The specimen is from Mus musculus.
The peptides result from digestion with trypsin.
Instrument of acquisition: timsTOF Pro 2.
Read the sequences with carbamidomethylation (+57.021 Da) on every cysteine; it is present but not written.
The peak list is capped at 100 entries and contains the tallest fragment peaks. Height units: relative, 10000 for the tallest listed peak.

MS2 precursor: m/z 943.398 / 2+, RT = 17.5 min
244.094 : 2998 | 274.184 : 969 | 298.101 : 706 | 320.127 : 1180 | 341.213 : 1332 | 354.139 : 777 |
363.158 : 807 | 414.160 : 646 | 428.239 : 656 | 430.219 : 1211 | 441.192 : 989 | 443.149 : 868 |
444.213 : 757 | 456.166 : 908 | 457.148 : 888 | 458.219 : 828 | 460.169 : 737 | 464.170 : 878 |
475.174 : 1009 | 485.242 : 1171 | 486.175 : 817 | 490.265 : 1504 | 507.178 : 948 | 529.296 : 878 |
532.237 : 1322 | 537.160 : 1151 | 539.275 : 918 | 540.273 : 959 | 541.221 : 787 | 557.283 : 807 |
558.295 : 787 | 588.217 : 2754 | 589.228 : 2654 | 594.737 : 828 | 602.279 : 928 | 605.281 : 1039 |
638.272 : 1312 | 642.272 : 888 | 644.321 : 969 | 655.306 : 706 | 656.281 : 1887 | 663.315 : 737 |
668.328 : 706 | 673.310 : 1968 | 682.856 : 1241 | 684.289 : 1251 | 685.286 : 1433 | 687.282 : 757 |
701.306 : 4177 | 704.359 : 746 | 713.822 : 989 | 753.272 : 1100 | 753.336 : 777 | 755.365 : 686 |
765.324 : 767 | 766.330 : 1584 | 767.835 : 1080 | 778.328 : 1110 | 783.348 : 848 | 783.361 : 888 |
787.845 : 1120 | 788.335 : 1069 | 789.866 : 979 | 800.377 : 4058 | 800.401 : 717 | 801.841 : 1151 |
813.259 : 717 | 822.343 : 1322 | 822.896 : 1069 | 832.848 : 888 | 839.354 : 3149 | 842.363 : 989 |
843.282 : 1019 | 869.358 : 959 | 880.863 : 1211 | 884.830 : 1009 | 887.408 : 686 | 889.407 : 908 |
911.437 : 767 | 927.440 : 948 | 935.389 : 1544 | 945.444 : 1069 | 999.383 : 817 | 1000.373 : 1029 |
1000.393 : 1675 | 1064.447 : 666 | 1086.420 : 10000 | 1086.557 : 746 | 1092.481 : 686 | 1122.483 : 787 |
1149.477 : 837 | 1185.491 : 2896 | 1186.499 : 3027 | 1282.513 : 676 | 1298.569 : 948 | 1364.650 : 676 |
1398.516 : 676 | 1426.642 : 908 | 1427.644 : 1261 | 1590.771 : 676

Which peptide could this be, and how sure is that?
NESEQLVSCSM(+15.99)DDTVR (0.99)

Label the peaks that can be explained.
y9 1086.42 | b6 701.31 | b7 800.38 | y7 839.35 | y10 iso1 1186.50 | b2 244.09 | y10 1185.49 | b5 588.22 | a6 673.31 | y8-CH4SO 935.39 | y4 490.27 | y7-NH3 822.34 | y12 iso1 1427.64 | b6-NH3 684.29 | y13²⁺ 778.33 | y5 605.28 | y12²⁺ 713.82 | y2 274.18 | y11 1298.57 | y12 1426.64 | b4-NH3 443.15 | b7-NH3 783.35 | y8 999.38 | b4 460.17 | b8 887.41

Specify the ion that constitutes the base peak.
The peak at m/z 1086.420 is y9: the last 9 residues (SCSMDDTVR), charge 1+.

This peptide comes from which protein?
WD repeat-containing protein 1 (Wdr1, O88342), residues 374 to 389.

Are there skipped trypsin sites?
None present.